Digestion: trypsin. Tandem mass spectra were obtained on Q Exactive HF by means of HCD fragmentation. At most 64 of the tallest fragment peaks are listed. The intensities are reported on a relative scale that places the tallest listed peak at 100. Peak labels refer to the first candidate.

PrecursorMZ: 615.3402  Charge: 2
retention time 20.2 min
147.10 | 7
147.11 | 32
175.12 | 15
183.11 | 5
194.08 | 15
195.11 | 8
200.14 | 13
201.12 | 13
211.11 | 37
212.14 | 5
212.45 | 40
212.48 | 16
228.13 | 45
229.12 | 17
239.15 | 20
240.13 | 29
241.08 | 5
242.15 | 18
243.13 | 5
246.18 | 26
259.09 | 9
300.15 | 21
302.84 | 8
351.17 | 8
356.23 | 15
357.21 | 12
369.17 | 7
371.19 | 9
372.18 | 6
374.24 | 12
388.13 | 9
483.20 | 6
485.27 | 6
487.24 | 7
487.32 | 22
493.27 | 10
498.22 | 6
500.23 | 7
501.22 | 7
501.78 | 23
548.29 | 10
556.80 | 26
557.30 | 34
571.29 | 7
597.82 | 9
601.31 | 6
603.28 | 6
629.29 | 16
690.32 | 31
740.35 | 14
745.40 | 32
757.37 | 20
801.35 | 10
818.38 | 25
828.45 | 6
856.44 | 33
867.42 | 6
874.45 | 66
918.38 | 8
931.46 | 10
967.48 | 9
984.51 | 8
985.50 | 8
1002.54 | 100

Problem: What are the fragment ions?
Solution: 147.11 is y1+ | 246.18 is y2+ | 374.24 is y3+ | 487.32 is y4+ | 745.40 is y6+ | 874.45 is y7+ | 1002.54 is y8+ | 501.78 is y8++ | 228.13 is b2+ | 356.23 is b3+ | 485.27 is b4+ | 372.18 is b6++ | 856.44 is b7+ | 357.21 is y3-NH3+ | 493.27 is y8-NH3++ | 556.80 is y9-H2O++ | 557.30 is y9-NH3++ | 211.11 is b2-NH3+ | 967.48 is b8-NH3+ | 200.14 is a2+ | 828.45 is a7+ | 241.08 is EE-H2O internal | 242.15 is LQ internal | 243.13 is EL internal | 259.09 is EE internal | 371.19 is ELQ internal | 388.13 is EEE internal | 500.23 is EELQ internal | 501.22 is EEEL internal

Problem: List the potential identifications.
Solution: VQKEEELQVK, probability 99%
Probably mixed in: VEALQSGGGQER/2 at m/z 615.81, with 175.12 is y1+ | 229.12 is b2+ | 300.15 is b3+ | 603.28 is y6+ | 690.32 is y7+ | 818.38 is y8+